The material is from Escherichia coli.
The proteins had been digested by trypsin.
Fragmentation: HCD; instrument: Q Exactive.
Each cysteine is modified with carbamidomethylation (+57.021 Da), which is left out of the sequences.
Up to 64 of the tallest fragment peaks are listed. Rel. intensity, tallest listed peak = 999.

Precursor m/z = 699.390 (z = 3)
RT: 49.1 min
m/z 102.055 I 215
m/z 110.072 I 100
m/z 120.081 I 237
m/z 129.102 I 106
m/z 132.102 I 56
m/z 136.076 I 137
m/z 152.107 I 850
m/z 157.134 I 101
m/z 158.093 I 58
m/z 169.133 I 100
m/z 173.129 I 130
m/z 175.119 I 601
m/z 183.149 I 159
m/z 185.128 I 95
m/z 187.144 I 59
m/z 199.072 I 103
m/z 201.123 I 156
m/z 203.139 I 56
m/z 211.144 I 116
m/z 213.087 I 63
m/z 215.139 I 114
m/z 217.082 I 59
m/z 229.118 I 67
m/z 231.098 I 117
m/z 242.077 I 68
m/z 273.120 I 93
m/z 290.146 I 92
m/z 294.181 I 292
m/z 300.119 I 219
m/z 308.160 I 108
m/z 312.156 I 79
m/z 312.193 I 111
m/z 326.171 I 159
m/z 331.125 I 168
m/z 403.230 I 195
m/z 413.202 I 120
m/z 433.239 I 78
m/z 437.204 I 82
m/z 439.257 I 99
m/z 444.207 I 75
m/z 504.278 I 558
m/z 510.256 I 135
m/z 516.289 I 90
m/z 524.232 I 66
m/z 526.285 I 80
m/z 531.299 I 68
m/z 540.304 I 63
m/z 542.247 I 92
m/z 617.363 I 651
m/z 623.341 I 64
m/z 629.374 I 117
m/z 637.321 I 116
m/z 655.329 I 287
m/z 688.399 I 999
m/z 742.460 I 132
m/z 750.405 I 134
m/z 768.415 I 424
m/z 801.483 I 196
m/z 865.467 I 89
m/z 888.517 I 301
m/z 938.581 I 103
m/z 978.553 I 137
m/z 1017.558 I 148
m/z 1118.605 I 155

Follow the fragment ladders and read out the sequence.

Precursor m/z 699.390 at 3+ works out to 2095.148 Da neutral mass.

y series, read from the C-terminus, beginning at water plus a proton (19.018):
y1 175.119: +156.101 = R
y2 290.146: +115.027 = D
y3 403.230: +113.084 = L/I
y4 504.278: +101.048 = T
y5 617.363: +113.085 = L/I
y6 688.399: +71.036 = A
y7 801.483: +113.084 = L/I
y8 888.517: +87.034 = S
y9 1017.558: +129.041 = E
y10 1118.605: +101.047 = T
Difference between MH+ and the last y ion: 977.55 = a gap that this step does not resolve

b ions read from the N-terminal end; the starting point is a proton (1.007):
b2 201.123: +200.116 = a gap that may be L/I + S, or T + V (this step gives no order)
b 526.285: +325.162 = a gap that this step does not resolve
b 655.329: +129.044 = E
b 768.415: +113.086 = L/I
b 865.467: +97.052 = P
b 978.553: +113.086 = L/I

From these steps alone: [200.116 Da][325.162 Da]ELPLTESLALTLDR. L is written for L/I.

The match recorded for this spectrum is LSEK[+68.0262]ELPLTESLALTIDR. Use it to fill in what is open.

200.116 = LS (calculated 200.116)
325.162 = EK[+68.0262] (calculated 325.164)
Calculated mass 2095.141 Da; observed 2095.148 Da.

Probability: 99%
What each peak is: Imm-E 102.055, LA-CO internal 157.134, y1-NH3 158.093, a2 173.129, y1 175.119, LP-CO internal 183.149, LA internal 185.128, LT-CO internal 187.144, SE-H2O internal 199.072, b2 201.123, LP internal 211.144, TE-H2O internal 213.087, LT internal 215.139, SE internal 217.082, ID internal 229.118, TE internal 231.098, y2-NH3 273.120, y2 290.146, PLT-H2O internal 294.181, EK[+68.0262]-H2O internal 308.160, b3-H2O 312.156, PLT internal 312.193, EK[+68.0262] internal 326.171, y3 403.230, SEK[+68.0262] internal 413.202, b7^2+ 433.239, K[+68.0262]EL internal 439.257, y4 504.278, b4 526.285, b9-H2O^2+ 531.299, b9^2+ 540.304, SEK[+68.0262]E internal 542.247, y5 617.363, b5-H2O 637.321, b5 655.329, y6 688.399, b6-H2O 750.405, b6 768.415, y7 801.483, b7 865.467, y8 888.517, b8 978.553, y9 1017.558, y10 1118.605